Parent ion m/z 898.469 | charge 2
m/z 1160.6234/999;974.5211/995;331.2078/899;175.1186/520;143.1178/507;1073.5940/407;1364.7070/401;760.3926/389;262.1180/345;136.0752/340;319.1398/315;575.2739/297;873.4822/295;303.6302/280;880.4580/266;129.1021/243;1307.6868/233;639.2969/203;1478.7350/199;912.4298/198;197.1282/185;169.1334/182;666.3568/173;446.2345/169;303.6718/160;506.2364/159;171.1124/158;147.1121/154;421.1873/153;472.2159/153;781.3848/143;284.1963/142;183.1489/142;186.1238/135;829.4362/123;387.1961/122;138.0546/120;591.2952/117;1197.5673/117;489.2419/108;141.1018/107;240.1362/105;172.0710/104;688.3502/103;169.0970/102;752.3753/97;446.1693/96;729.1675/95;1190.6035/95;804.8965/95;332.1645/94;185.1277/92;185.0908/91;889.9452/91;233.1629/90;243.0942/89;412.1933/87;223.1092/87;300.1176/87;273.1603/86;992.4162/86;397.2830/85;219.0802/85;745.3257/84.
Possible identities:
  GIFNGFSVTLK(+57.02)EDGVR | 90%
PTMs: carbamidomethylation on K11
Formula: C80H126N22O25
Share of listed intensity explained: 57%
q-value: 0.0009
Source protein: Solute carrier family 25 member 3 (SLC25A3, Q00325)
Protein positions: 102-117
Order taken from the database: G1-I2, G14-V15
Matched peaks:
m/z 1160.6234/999 y10;974.5211/995 y8;331.2078/899 y3;175.1186/520 y1;143.1178/507 a2;1073.5940/407 y9;1364.7070/401 y12;760.3926/389 y6;262.1180/345 internal-FN;136.0752/340 none;319.1398/315 internal-FNG;575.2739/297 y5;873.4822/295 y7;303.6302/280 none;880.4580/266 none;129.1021/243 none;1307.6868/233 y11;639.2969/203 none;1478.7350/199 y13;912.4298/198 none;197.1282/185 none;169.1334/182 none;666.3568/173 none;446.2345/169 y4;303.6718/160 none;506.2364/159 none;171.1124/158 b2;147.1121/154 none;421.1873/153 none;472.2159/153 b5-NH3;781.3848/143 none;284.1963/142 none;183.1489/142 none;186.1238/135 none;829.4362/123 none;387.1961/122 none;138.0546/120 none;591.2952/117 none;1197.5673/117 none;489.2419/108 b5;141.1018/107 none;240.1362/105 none;172.0710/104 internal-NG;688.3502/103 none;169.0970/102 none;752.3753/97 none;446.1693/96 none;729.1675/95 none;1190.6035/95 none;804.8965/95 y14-NH3++;332.1645/94 none;185.1277/92 none;185.0908/91 none;889.9452/91 p-NH3++;233.1629/90 none;243.0942/89 none;412.1933/87 none;223.1092/87 none;300.1176/87 none;273.1603/86 none;992.4162/86 none;397.2830/85 none;219.0802/85 none;745.3257/84 none.

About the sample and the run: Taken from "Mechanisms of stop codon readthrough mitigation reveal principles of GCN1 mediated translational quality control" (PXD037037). The study's record names Caenorhabditis elegans and Homo sapiens. For digestion, trypsin was used. Mass spectrometer: Q Exactive HF. Fragmentation method: HCD.